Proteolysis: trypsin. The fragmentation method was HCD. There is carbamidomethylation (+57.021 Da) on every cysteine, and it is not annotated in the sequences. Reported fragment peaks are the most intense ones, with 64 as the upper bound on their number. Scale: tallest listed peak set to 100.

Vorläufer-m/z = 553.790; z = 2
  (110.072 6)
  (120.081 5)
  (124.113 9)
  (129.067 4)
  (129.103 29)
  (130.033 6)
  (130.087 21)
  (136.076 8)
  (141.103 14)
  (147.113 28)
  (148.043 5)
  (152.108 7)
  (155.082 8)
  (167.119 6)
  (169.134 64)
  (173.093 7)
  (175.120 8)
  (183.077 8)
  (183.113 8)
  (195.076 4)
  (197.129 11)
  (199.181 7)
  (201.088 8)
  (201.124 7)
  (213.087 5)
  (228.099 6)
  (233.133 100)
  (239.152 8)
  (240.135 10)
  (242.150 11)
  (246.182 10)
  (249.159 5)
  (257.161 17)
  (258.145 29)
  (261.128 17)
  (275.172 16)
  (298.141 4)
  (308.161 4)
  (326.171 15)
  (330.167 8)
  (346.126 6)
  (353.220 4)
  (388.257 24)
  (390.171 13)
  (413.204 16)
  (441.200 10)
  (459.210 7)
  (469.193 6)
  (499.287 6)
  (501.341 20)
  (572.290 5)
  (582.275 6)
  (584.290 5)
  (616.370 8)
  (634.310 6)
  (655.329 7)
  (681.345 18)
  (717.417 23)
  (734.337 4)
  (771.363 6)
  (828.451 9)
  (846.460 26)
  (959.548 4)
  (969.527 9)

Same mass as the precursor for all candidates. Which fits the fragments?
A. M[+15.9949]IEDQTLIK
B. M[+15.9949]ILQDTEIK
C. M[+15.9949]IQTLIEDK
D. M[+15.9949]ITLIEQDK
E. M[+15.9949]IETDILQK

E

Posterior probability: 90%
Peak identities: [(129.103, "y_1-18"), (130.087, "y_1-17"), (147.113, "y_1"), (197.129, "b_2-64"), (233.133, "a_2"), (242.150, "int. LQ"), (257.161, "y_2-18"), (258.145, "y_2-17"), (261.128, "b_2"), (275.172, "y_2"), (326.171, "b_3-64"), (330.167, "int. TDI"), (346.126, "int. ETD"), (388.257, "y_3"), (390.171, "b_3"), (459.210, "int. IETD"), (501.341, "y_4"), (616.370, "y_5"), (655.329, "b_6-64"), (717.417, "y_6"), (828.451, "y_7-18"), (846.460, "y_7"), (959.548, "y_8")]